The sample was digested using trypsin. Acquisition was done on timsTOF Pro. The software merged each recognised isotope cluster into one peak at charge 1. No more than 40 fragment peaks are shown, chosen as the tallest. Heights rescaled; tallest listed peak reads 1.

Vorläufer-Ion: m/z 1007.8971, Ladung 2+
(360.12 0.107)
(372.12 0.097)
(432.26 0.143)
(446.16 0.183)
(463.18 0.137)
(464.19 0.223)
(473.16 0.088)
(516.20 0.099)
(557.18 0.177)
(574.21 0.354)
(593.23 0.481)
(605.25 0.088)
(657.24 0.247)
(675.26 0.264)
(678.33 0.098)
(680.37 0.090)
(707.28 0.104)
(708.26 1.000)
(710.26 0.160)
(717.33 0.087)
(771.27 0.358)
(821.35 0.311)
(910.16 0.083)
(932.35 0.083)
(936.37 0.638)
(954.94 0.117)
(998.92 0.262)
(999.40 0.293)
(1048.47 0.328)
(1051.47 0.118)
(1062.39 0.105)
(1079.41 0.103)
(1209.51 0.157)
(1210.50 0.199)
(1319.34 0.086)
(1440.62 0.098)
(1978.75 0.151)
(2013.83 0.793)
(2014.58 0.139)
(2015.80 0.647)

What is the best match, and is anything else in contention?
TNDDQTMC[Carbamidomethyl]LDIN[Deamidated]EC[Carbamidomethyl]ER (prob. 0.99)

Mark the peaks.
b4+ (446.16) | y3+ (464.19) | internal NDDQ (473.16) | b5-NH3+ (557.18) | b5+ (574.21) | y4+ (593.23) | y9++ (605.25) | b6-H2O+ (657.24) | b6+ (675.26) | y5+ (708.26) | y6+ (821.35) | y7+ (936.37) | parent-NH3++ (999.40) | b9-NH3+ (1062.39) | b9+ (1079.41) | y9+ (1209.51)